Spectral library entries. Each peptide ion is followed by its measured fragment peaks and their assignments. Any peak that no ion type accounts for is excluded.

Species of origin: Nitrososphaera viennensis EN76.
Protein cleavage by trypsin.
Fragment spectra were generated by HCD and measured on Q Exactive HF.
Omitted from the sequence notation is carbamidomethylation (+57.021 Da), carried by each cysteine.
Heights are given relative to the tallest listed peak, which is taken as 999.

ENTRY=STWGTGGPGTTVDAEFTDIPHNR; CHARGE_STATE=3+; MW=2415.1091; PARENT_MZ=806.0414
#Ion m/z,rel_int,annotation
120.080,339,imm. F
155.081,53,internal GP
159.091,867,imm. W
161.091,81,a2
171.076,47,b2-H2O
175.119,72,y1
189.086,80,b2
201.123,45,internal TV
217.081,46,internal TD
256.128,74,internal PGT
262.140,127,y4++
288.133,45,internal TW
289.159,64,y2
313.152,39,internal TGGP
357.153,94,b3-H2O
364.150,57,internal FTD
414.175,58,b4-H2O
426.218,49,y3
500.250,42,y8++
515.227,68,b5-H2O
523.271,999,y4
533.240,51,b5
629.268,43,b7-H2O
636.355,267,y5
657.796,41,y11++
743.352,59,y21+++
751.381,142,y6
852.427,246,y7
876.917,51,y16-NH3++
885.415,225,y16++
913.935,159,y17++
942.444,144,y18++
992.965,61,y19++
999.498,256,y8
1012.469,82,y20-H2O++
1021.481,172,y20++
1128.540,163,y9
1199.580,157,y10
1314.593,178,y11
1315.604,181,y11 isotope
1413.666,65,y12
1514.733,57,y13
1515.726,69,y13 isotope
Confidence in the match: confident, 99%

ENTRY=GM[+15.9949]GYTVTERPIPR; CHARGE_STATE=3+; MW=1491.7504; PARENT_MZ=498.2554
#Ion m/z,rel_int,annotation
136.075,727,imm. Y
141.065,176,b2-CH4SO
175.118,207,y1
198.087,49,b3-CH4SO
205.063,107,b2
262.085,35,b3
319.708,57,y5++
434.752,133,y7++
476.922,252,p-CH4SO+++
482.307,78,y4
484.286,107,y8++
534.810,368,y9++
616.340,182,y10++
635.846,40,y11-H2O++
644.852,999,y11++
851.472,63,y7-NH3
Confidence in the match: confident, 99%

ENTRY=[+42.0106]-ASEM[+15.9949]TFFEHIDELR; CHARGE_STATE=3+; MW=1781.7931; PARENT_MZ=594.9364
#Ion m/z,rel_int,annotation
120.080,834,imm. F
175.118,399,y1
183.077,255,b2-H2O
189.086,804,internal SE-CO
199.071,277,internal SE-H2O
201.086,289,b2
217.081,664,internal SE
288.202,438,y2
312.118,350,b3-H2O
391.710,216,y6++
447.226,355,y7-H2O++
529.764,526,y8++
532.268,420,y4
603.298,898,y9++
645.355,668,y5
653.820,654,y10++
654.324,790,y10++ isotope
695.342,313,y11-CH4SO++
695.843,526,y11-CH4SO++ isotope
718.333,414,y11-H2O++
727.342,999,y11++
782.410,600,y6
911.449,424,y7
1058.528,797,y8
1205.583,337,y9
Confidence in the match: confident, 99%

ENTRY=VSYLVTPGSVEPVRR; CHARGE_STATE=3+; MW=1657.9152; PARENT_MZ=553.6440
#Ion m/z,rel_int,annotation
136.075,949,imm. Y
159.112,215,a2
175.118,653,y1
187.107,151,b2
332.159,290,b3-H2O
350.170,116,b3
364.186,96,internal SYL
490.268,112,y9-NH3++
498.781,999,y9++
527.340,133,y4
549.305,570,y10++
598.839,909,y11++
655.381,784,y12++
736.913,606,y13++
771.426,77,y14-H2O++
780.428,616,y14++
979.529,69,y9-NH3
996.558,157,y9
Confidence in the match: confident, 99%

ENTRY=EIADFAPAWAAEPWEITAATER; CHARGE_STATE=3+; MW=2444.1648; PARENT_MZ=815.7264
#Ion m/z,rel_int,annotation
120.081,96,imm. F
159.091,446,imm. W
169.097,82,internal AP
175.119,103,y1
187.071,54,internal AD
201.086,89,internal AE
215.138,272,a2
243.133,74,b2
256.143,206,internal PW-CO
258.122,76,internal AW
284.138,167,internal PW
296.160,61,b3-H2O
316.129,55,internal WE
334.139,42,internal ADF
355.175,157,internal PAW
411.186,142,b4-H2O
413.181,293,internal EPW
426.210,137,internal APAW
476.244,96,y4
484.217,72,internal AEPW
497.250,134,internal PAWAA
530.264,60,internal WEIT
547.281,130,y5
558.257,65,b5-H2O
576.265,67,b5
578.287,45,y10-H2O++
587.296,487,y10++
626.293,152,internal PAWAAE
647.302,146,b6
648.331,477,y6
761.414,396,y7
890.456,446,y8
1001.470,87,b9
1054.499,52,b10-H2O
1072.512,67,b10
1076.535,262,y9
1143.538,53,b11
1173.587,999,y10
1302.623,181,y11
1373.661,189,y12
1444.704,95,y13
Confidence in the match: confident, 99%